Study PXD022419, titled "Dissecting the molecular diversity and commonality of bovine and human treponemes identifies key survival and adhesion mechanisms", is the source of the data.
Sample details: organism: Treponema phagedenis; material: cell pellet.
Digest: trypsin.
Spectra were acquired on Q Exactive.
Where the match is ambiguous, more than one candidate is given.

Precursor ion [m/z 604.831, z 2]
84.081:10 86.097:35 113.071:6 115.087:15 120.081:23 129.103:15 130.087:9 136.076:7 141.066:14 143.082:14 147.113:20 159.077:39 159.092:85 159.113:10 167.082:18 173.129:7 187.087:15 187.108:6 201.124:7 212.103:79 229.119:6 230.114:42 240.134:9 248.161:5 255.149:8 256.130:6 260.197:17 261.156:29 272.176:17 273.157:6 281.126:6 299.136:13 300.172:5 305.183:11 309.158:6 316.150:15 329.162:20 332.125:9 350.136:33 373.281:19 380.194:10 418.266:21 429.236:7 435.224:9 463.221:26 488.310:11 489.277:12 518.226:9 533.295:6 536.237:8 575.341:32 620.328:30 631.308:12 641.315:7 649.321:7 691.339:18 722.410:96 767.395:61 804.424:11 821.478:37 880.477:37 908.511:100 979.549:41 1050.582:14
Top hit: ASAASVFSDLLK
Estimated confidence: 0.99
Runners-up: none close
Bond coverage: 10 of 11
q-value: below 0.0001
Neutral mass: 1207.647 Da
Matched peaks: 147.113: y1+, 260.197: y2+, 373.281: y3+, 488.310: y4+, 575.341: y5+, 722.410: y6+, 821.478: y7+, 908.511: y8+, 979.549: y9+, 1050.582: y10+, 159.077: b2+, 230.114: b3+, 129.103: y1-H2O+, 130.087: y1-NH3+, 141.066: b2-H2O+, 212.103: b3-H2O+, 115.087: internal AA-CO, 143.082: internal AA, 159.113: internal SV-CO, 187.108: internal SV, 201.124: internal DL-CO, 229.119: internal DL, 316.150: internal SDL, 332.125: internal FSD-H2O, 350.136: internal FSD, 429.236: internal SDLL, 463.221: internal FSDL, 84.081: K-NH3 immonium, 86.097: L/I immonium, 120.081: F immonium